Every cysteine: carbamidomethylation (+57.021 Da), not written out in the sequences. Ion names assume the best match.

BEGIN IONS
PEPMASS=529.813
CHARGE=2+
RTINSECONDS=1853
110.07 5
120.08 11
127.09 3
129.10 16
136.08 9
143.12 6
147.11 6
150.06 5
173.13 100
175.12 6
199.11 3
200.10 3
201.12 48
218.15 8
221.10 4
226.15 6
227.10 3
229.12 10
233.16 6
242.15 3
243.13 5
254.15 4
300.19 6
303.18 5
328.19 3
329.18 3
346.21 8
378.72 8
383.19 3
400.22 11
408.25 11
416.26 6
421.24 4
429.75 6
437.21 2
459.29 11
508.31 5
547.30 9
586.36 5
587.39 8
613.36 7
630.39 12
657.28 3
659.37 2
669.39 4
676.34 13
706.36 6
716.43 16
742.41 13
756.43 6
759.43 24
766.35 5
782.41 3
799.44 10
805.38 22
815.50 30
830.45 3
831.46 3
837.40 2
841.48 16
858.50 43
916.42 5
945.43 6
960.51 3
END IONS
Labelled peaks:
y1+ +K	147.11
y2+ +A	218.15
y3+ +Q	346.21
y4+ +I	459.29
y5+ +K[Carbamyl]	630.39
y6+ +E	759.43
y7+ +V	858.50
y7++	429.75
b2+ +SI	201.12
b3+ +V	300.19
b7+	841.48
b7++	421.24
y1-H2O+	129.10
y3-H2O+	328.19
y3-NH3+	329.18
y5-NH3+	613.36
y6-NH3+	742.41
a2+	173.13
internal QA	200.10
internal VE	229.12
internal IQ	242.15
Peptide call: SIVEK[Carbamyl]IQAK (0.85)
Modifications: carbamylation on K5 | Explained intensity: 54% | Bond coverage: 7 of 8 | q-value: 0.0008 | Taxon: Homo sapiens | Neutral mass: 1057.611 Da | Residues whose order the peaks leave open: S1-I2

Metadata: The biological source of the sample is Homo sapiens. The sample: material: colon biopsy tissue; clinical group: severe ulcerative colitis; treatment: none (no infliximab history). enzyme=trypsin. Spectra were acquired by HCD fragmentation; the instrument was Orbitrap Exploris 480.